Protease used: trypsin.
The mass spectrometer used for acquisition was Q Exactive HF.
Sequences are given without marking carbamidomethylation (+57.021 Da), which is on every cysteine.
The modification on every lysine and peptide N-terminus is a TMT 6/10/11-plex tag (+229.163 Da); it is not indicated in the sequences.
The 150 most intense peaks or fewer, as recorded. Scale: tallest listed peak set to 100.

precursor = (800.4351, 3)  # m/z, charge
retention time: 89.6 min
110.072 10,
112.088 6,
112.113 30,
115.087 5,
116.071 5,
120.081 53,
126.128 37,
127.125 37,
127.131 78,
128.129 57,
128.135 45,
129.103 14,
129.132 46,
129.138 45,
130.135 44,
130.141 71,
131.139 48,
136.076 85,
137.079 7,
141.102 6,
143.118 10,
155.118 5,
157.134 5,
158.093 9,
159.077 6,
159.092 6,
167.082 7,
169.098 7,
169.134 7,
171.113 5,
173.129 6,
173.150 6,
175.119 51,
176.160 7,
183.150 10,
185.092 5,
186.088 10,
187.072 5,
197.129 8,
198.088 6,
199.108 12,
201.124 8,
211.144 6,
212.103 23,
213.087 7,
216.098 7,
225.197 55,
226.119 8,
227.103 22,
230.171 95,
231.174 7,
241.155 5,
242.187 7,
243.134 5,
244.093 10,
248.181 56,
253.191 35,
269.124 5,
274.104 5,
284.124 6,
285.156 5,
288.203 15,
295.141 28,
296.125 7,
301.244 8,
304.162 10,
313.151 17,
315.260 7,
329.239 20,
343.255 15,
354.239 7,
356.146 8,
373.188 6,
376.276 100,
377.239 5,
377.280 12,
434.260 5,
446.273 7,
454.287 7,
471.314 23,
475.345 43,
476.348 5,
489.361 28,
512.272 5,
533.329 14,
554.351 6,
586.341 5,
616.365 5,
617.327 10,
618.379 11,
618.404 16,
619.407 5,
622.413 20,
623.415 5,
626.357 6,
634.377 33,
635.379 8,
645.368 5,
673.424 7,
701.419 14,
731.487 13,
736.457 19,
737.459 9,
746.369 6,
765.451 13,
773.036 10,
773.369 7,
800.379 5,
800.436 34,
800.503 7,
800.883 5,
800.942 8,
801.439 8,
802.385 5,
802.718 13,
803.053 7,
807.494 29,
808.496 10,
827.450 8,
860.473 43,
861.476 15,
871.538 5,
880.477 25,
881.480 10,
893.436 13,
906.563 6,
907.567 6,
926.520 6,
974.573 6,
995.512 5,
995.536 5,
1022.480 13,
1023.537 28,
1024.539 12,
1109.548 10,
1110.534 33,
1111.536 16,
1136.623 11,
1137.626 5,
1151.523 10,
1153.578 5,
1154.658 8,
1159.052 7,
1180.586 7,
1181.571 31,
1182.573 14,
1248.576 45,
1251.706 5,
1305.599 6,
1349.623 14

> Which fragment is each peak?
| m/z | ion |
|---|---|
| 376.276 | y1 +K |
| 489.361 | y2 +I |
| 618.404 | y3 +E |
| 731.487 | y4 +L |
| 974.573 | y6 +DQ |
| 377.239 | b1 +F |
| 434.260 | b2 +G |
| 533.329 | b3 +V |
| 634.377 | b4 +T |
| 860.473 | b6 +PE |
| 1023.537 | b7 +Y |
| 1136.623 | b8 +L |
| 616.365 | b4-H2O |
| 995.536 | a7 |
| 800.436 | precursor+++ |
| 274.104 | internal SAD |
| 120.081 | imm. F |
| 136.076 | imm. Y |
| 230.171 | intact tag |
| 126.128 | reporter ion |
| 127.125 | reporter ion |
| 127.131 | reporter ion |
| 128.129 | reporter ion |
| 128.135 | reporter ion |
| 129.132 | reporter ion |
| 129.138 | reporter ion |
| 130.135 | reporter ion |
| 130.141 | reporter ion |
| 131.139 | reporter ion |
| 137.079 | imm. Y M+1 |
| 231.174 | intact tag M+1 |
| 377.280 | y1 M+1 |
| 619.407 | y3 M+1 |
| 635.379 | b4 M+1 |
| 861.476 | b6 M+1 |
| 1024.539 | b7 M+1 |
| 1137.626 | b8 M+1 |

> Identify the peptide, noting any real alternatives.
FGVTPEYLMSADQLEIK
Confidence: firm
Another precursor seems to contribute: LQFFDNDAPNTVANFVK, 3+, precursor 800.10. Ions: b2 471.314, y2 475.345, b3 618.379, y3 622.413, y4 736.457, b4 765.451, y5 807.494, b5 880.477, y6 906.563, b7 1109.548, b8 1180.586